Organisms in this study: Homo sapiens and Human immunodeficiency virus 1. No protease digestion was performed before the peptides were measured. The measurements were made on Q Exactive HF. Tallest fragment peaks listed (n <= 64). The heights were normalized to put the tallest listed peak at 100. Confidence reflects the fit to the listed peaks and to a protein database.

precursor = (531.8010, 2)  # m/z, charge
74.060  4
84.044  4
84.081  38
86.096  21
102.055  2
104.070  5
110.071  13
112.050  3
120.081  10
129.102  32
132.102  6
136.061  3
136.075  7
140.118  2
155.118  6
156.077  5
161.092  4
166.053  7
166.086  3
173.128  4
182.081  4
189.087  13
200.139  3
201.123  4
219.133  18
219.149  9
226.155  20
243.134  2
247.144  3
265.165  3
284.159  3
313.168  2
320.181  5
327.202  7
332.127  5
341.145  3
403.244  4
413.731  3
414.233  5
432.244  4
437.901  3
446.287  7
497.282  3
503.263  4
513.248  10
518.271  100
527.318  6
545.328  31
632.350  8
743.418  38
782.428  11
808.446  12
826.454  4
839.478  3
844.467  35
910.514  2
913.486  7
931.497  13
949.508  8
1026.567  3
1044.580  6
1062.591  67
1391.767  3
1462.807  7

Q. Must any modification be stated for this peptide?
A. No, none to report.

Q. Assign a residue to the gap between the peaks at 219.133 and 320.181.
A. Delta = 101.048; match: threonine (T) (residue mass 101.048).

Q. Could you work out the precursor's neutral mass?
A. M = (m/z − 1.00728) × 2 = 1061.587 Da.

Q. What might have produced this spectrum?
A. FVRDPKTSL [0.99]

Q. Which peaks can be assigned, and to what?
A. 74.060 immonium T, 84.081 immonium K-NH3, 86.096 immonium L/I, 120.081 immonium F, 132.102 y1, 161.092 internal TS-CO, 189.087 internal TS, 201.123 y2-H2O, 219.133 y2, 219.149 a2, 226.155 internal PK, 247.144 b2, 320.181 y3, 327.202 internal PKT, 403.244 b3, 413.731 b7-H2O^2+, 414.233 internal PKTS, 497.282 internal RDPK, 518.271 b4, 527.318 y5-H2O, 545.328 y5, 743.418 b6, 826.454 b7-H2O, 844.467 b7, 913.486 b8-H2O, 931.497 b8, 1062.591 p

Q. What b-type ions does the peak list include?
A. b2, b3, b4, b6, b7 and b8.

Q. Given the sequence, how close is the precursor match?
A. The calculated m/z equals 531.8007; accordingly, the error equals +0.5 ppm.

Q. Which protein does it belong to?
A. Kinase suppressor of Ras 1 (KSR1, Q8IVT5, Homo sapiens), residues 697 to 705.

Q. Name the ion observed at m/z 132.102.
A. Peak at m/z 132.102, assigned y1: the last residue (L), charge 1+.